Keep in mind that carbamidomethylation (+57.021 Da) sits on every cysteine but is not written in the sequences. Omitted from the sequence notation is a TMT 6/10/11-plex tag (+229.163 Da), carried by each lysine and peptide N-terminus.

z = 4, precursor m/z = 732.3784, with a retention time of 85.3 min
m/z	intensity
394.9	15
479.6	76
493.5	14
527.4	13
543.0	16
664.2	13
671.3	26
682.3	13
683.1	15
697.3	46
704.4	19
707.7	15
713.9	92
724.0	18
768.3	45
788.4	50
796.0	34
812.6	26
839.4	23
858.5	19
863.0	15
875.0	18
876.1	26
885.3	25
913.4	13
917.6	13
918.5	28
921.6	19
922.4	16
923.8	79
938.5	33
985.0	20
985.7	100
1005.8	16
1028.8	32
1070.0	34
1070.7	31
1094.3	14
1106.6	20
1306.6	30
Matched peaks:
788.4 → y(8)
394.9 → y(8)++
917.6 → y(9)
682.3 → y(13)++
1028.8 → y(21)++
1094.3 → y(22)++
985.7 → b(7)
493.5 → b(7)++
543.0 → b(8)++
839.4 → b(14)++
875.0 → b(15)++
1005.8 → b(17)++
1070.0 → b(18)++
713.9 → b(18)+++
918.5 → b(25)+++
Proposed peptide: IHLFMGGVGNDGHIAFNEPASSLASR (highly likely, 90%)
Calculated mass: 2925.4759 Da; Error: +3.0 ppm; Matched intensity: 41%; Bonds covered: 10 of 25; Protein's organism: Escherichia coli; Measured neutral mass: 2925.484 Da

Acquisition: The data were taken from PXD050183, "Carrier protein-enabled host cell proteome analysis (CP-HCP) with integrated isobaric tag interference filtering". The biological source of the sample is Escherichia coli. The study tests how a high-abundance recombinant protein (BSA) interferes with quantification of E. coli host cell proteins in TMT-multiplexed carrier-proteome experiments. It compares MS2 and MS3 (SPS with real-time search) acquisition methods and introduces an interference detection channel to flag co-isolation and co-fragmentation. Experimental condition: strain: DH5-alpha; material: cell lysate digest; medium: LB broth. For digestion, trypsin was used. The fragmentation method was CID, and the measurements were made on Orbitrap Fusion. Expect fragment mass errors of up to 0.5 m/z.